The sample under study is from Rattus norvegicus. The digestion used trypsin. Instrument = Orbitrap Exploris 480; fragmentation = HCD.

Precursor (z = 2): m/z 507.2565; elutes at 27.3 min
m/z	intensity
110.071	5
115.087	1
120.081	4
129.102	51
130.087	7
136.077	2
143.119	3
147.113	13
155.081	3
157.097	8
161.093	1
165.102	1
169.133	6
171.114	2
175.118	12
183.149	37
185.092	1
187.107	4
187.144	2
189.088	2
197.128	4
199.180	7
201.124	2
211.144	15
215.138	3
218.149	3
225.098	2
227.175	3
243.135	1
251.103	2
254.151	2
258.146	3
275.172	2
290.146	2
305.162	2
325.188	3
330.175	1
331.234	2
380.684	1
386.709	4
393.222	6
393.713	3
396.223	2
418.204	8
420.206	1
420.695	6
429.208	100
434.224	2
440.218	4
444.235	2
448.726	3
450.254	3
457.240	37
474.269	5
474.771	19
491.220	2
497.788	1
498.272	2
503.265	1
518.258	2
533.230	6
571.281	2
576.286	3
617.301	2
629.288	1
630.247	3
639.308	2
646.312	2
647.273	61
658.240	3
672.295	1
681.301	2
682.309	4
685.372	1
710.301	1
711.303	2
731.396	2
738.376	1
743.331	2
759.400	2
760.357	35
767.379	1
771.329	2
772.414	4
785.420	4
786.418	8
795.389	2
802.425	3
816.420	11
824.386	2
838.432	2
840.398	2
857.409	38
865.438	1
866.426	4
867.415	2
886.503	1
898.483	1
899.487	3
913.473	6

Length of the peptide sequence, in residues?
Its length is 9 residues.

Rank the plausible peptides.
1. GVPLNDQDR - 99%

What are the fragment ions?
429.208,y7^2+
647.273,y5
129.102,a2
857.409,y7
183.149,int. PL-CO
760.357,y6
211.144,int. PL
175.118,y1
157.097,b2
418.204,y3
533.230,y4
420.695,y7-NH3^2+
169.133,int. VP-CO
197.128,int. VP
630.247,y5-NH3
325.188,int. PLN
254.151,b3
290.146,y2
743.331,y6-NH3
420.206,y7-H2O^2+
380.684,y6^2+

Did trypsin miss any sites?
Count: 0.